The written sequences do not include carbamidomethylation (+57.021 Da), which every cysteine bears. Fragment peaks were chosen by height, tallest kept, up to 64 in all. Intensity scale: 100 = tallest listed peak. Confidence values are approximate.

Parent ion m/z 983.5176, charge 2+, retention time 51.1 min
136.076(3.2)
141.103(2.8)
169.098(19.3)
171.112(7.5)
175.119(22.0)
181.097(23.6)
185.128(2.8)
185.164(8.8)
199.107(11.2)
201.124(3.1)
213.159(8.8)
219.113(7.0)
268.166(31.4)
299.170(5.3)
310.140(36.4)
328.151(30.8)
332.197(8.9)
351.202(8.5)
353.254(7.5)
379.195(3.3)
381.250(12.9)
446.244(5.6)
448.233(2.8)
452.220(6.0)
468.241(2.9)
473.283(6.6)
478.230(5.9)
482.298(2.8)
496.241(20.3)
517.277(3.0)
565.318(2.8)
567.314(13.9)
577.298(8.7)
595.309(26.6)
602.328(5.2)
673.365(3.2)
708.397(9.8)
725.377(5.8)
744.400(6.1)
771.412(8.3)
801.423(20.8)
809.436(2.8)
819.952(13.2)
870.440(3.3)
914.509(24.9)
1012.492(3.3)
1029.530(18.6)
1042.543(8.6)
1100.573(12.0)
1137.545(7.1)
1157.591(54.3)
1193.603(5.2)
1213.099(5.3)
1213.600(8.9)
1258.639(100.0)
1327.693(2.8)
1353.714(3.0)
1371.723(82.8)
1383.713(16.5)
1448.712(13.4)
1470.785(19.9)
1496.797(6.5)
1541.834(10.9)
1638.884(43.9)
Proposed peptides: {"PTEPAVITGADLGAAEQAVR": "99%"}
Modified residues: none | Theoretical neutral mass: 1965.0167 Da | Explained intensity: 83% | Source protein: NIPSNAP domain-containing protein (FRAAL0400, Q0RTM3) | Organism: Frankia alni | Neutral mass: 1965.021 Da | Residues the ladder does not order: P1-T2, Q17-V19
Assigned peaks:
- 1258.639: y13
- 1371.723: y14
- 1157.591: y12
- 1638.884: y17
- 310.140: b3-H2O
- 268.166: int PAV
- 328.151: b3
- 595.309: b6
- 914.509: y9
- 181.097: b2-H2O
- 175.119: y1
- 801.423: y8
- 496.241: b5
- 1470.785: y15
- 169.098: int PA
- 1029.530: y10
- 567.314: a6
- 819.952: y17²⁺
- 381.250: int PAVI
- 1100.573: y11
- 199.107: b2
- 1541.834: y16
- 708.397: b7
- 185.164: int VI-CO
- 213.159: int VI
- 577.298: b6-H2O
- 771.412: y16²⁺
- 171.112: a2
- 473.283: y4
- 744.400: y7
- 478.230: b5-H2O
- 299.170: int QAV
- 602.328: y5
- 1012.492: y10-NH3
- 673.365: y6
- 1353.714: y14-H2O
- 482.298: int PAVIT
- 141.103: int PA-CO
- 809.436: b8

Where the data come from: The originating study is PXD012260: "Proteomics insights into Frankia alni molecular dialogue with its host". Origin (species): Frankia alni ACN14a. Sample details: strain: ACN14a. Protease: trypsin. Measured on Q Exactive.